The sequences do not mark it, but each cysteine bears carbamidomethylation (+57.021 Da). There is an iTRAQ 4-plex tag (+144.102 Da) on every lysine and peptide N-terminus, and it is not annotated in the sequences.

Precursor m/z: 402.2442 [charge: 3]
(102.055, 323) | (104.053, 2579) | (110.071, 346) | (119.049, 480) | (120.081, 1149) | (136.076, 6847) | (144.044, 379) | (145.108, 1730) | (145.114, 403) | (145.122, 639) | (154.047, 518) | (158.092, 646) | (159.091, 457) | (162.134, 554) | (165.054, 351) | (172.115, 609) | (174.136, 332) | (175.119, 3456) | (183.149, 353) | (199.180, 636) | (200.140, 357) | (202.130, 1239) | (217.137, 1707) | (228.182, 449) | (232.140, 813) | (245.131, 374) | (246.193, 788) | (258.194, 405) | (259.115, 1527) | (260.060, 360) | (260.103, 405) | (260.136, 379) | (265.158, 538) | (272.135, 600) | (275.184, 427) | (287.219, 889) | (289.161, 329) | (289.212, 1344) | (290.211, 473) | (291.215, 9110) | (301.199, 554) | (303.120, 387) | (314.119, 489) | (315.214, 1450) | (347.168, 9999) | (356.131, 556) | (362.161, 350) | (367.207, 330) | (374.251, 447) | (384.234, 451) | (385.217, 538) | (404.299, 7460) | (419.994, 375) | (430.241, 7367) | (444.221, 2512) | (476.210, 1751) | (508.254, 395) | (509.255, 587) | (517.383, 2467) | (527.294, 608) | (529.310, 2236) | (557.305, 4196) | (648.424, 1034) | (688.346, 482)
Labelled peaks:
291.215 y1 +K
404.299 y2 +L
517.383 y3 +L
648.424 y4 +M
232.140 b1 +S
347.168 b2 +D
444.221 b3 +P
557.305 b4 +I
688.346 b5 +M
529.310 a4
217.137 internal IM-CO
245.131 internal IM
104.053 imm. M
145.108 cleaved tag
Putative IDs:
* SDPIMLLK (high)
Chemical formula: C49[13C]6H97N11[15N]2O14S | Theoretical neutral mass: 1203.7141 Da | Share of listed intensity explained: 51% | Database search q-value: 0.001 | Protein match: Pyruvate dehydrogenase E1 component subunit alpha, somatic form, mitochondrial (Pdha1, P35486) | Location: 314-321 | Species: Mus musculus | Order taken from the database: none

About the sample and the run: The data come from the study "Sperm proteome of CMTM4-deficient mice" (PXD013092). The biological material was derived from Mus musculus. Experimental condition: material: sperm; itraq mix: Cmtm4 knockout and wild type. Enzyme used for proteolysis: trypsin. Instrument = Q Exactive.